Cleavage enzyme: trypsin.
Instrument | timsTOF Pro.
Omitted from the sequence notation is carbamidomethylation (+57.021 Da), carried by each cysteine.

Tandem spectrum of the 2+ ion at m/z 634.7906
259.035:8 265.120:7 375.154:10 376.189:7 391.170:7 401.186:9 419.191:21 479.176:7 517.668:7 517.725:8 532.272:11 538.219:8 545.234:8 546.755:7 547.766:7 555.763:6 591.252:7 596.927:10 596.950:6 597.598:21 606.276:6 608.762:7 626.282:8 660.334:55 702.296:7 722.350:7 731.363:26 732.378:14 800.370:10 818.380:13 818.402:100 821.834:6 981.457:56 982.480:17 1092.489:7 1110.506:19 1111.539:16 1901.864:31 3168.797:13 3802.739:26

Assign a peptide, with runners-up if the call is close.
SAEYSAQIEDR (confidence 99%)

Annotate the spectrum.
y7 818.402, y8 981.457, y5 660.334, y6 731.363, y3 419.191, y9 1110.506, y4 532.272, y3-18 401.186, parent-17^2 626.282, b5 538.219, y9-18^2 546.755, y9-18 1092.489, b6-18 591.252, y9^2 555.763

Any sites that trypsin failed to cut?
There are none.

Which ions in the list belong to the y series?
y3, y4, y5, y6, y7, y8 and y9.

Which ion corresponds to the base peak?
For m/z 818.402, the assignment is y7: the last 7 residues (SAQIEDR), charge 1+.